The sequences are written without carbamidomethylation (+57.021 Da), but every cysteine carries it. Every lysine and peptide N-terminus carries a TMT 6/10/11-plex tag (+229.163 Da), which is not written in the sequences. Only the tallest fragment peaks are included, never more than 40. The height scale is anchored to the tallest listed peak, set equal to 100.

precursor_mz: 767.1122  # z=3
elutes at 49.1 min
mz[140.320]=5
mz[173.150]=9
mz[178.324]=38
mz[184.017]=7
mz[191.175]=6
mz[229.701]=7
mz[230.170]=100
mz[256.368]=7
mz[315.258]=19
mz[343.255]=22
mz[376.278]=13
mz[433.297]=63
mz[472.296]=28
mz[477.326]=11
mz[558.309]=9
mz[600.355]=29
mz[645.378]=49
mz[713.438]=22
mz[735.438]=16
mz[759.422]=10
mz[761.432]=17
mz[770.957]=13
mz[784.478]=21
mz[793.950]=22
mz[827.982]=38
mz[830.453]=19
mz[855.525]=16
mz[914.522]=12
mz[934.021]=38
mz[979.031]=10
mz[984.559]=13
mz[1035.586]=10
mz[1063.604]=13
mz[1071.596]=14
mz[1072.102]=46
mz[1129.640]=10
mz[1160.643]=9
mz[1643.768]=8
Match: LEQIAAEQKANPDGK (prob. 0.99)
Mods: only the fixed ones
Chemical formula: C92[13C]12H174N23[15N]3O31
Calculated mass: 2298.3152 Da
Neutral mass: 2298.315 Da
Residues the ladder does not order: Q8-K9, P12-D13
Peak annotations:
mz[140.320]=5 <n/a>
mz[173.150]=9 <n/a>
mz[178.324]=38 <n/a>
mz[184.017]=7 <n/a>
mz[191.175]=6 <n/a>
mz[229.701]=7 <n/a>
mz[230.170]=100 <tag ion>
mz[256.368]=7 <n/a>
mz[315.258]=19 <a1>
mz[343.255]=22 <b1>
mz[376.278]=13 <y1>
mz[433.297]=63 <y2>
mz[472.296]=28 <b2>
mz[477.326]=11 <n/a>
mz[558.309]=9 <n/a>
mz[600.355]=29 <b3>
mz[645.378]=49 <y4>
mz[713.438]=22 <b4>
mz[735.438]=16 <b9^2>
mz[759.422]=10 <y5>
mz[761.432]=17 <precursor-NH3^3>
mz[770.957]=13 <b10^2>
mz[784.478]=21 <b5>
mz[793.950]=22 <y11^2>
mz[827.982]=38 <b11^2>
mz[830.453]=19 <y6>
mz[855.525]=16 <b6>
mz[914.522]=12 <y13^2>
mz[934.021]=38 <b13^2>
mz[979.031]=10 <y14^2>
mz[984.559]=13 <b7>
mz[1035.586]=10 <n/a>
mz[1063.604]=13 <n/a>
mz[1071.596]=14 <n/a>
mz[1072.102]=46 <n/a>
mz[1129.640]=10 <n/a>
mz[1160.643]=9 <n/a>
mz[1643.768]=8 <n/a>

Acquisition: Taxonomy: Homo sapiens. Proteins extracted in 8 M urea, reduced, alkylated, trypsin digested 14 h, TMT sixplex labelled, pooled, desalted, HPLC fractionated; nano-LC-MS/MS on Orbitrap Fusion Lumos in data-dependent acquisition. Sample details: material: cultured cells. Proteolytic enzyme: trypsin. The mass spectrometer used was Orbitrap Fusion Lumos, with HCD as the fragmentation method.